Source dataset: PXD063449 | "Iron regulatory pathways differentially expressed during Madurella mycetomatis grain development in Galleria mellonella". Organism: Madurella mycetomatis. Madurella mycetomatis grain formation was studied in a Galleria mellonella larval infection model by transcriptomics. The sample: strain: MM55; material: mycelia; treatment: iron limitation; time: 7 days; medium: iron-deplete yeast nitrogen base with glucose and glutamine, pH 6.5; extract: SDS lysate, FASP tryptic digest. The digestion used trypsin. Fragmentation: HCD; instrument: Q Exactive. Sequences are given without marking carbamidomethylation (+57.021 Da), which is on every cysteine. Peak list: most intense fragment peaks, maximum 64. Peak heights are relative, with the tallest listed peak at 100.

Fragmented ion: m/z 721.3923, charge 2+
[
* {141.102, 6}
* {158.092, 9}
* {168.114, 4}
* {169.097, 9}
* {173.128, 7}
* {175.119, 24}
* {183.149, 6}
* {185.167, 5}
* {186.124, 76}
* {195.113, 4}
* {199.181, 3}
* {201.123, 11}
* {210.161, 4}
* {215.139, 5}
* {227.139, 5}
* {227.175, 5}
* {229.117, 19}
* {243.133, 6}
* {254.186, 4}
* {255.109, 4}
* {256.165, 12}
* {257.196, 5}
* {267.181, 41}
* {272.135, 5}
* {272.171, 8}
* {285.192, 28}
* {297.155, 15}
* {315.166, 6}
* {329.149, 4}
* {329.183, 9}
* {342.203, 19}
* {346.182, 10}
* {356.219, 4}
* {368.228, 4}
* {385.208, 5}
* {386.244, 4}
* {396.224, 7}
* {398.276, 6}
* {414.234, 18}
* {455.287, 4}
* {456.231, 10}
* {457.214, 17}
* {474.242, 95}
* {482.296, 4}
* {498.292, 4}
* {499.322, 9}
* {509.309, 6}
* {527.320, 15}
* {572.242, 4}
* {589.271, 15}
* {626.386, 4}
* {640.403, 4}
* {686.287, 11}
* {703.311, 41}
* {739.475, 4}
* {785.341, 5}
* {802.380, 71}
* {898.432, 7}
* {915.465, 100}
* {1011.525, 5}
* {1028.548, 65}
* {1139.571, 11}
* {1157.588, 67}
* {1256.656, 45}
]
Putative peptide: GKVEILVNDQGNR, 99%
Mods: none | Monoisotopic mass: 1440.7685 Da | Precursor mass error: +1.1 ppm | Intensity explained: 87% | Cleavages seen: 10 of 12 | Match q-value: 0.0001 | Species: Madurella mycetomatis | Stretches of unproven order: G1-K2, G11-N12
Ion assignments:
[
* {141.102, 6} (none)
* {158.092, 9} (y1-NH3)
* {168.114, 4} (b2-H2O)
* {169.097, 9} (b2-NH3)
* {173.128, 7} (none)
* {175.119, 24} (y1)
* {183.149, 6} (none)
* {185.167, 5} (none)
* {186.124, 76} (b2)
* {195.113, 4} (none)
* {199.181, 3} (int(IL-CO))
* {201.123, 11} (int(VE-CO))
* {210.161, 4} (none)
* {215.139, 5} (int(EI-CO))
* {227.139, 5} (none)
* {227.175, 5} (int(IL))
* {229.117, 19} (int(VE))
* {243.133, 6} (int(EI))
* {254.186, 4} (none)
* {255.109, 4} (none)
* {256.165, 12} (none)
* {257.196, 5} (a3)
* {267.181, 41} (b3-H2O)
* {272.135, 5} (y2-NH3)
* {272.171, 8} (none)
* {285.192, 28} (b3)
* {297.155, 15} (none)
* {315.166, 6} (none)
* {329.149, 4} (none)
* {329.183, 9} (none)
* {342.203, 19} (int(VEI))
* {346.182, 10} (y3)
* {356.219, 4} (int(EIL))
* {368.228, 4} (none)
* {385.208, 5} (none)
* {386.244, 4} (none)
* {396.224, 7} (b4-H2O)
* {398.276, 6} (none)
* {414.234, 18} (b4)
* {455.287, 4} (int(VEIL))
* {456.231, 10} (y4-H2O)
* {457.214, 17} (y4-NH3)
* {474.242, 95} (y4)
* {482.296, 4} (none)
* {498.292, 4} (none)
* {499.322, 9} (a5)
* {509.309, 6} (b5-H2O)
* {527.320, 15} (b5)
* {572.242, 4} (y5-NH3)
* {589.271, 15} (y5)
* {626.386, 4} (none)
* {640.403, 4} (b6)
* {686.287, 11} (y6-NH3)
* {703.311, 41} (y6)
* {739.475, 4} (b7)
* {785.341, 5} (none)
* {802.380, 71} (y7)
* {898.432, 7} (y8-NH3)
* {915.465, 100} (y8)
* {1011.525, 5} (y9-NH3)
* {1028.548, 65} (y9)
* {1139.571, 11} (y10-H2O)
* {1157.588, 67} (y10)
* {1256.656, 45} (y11)
]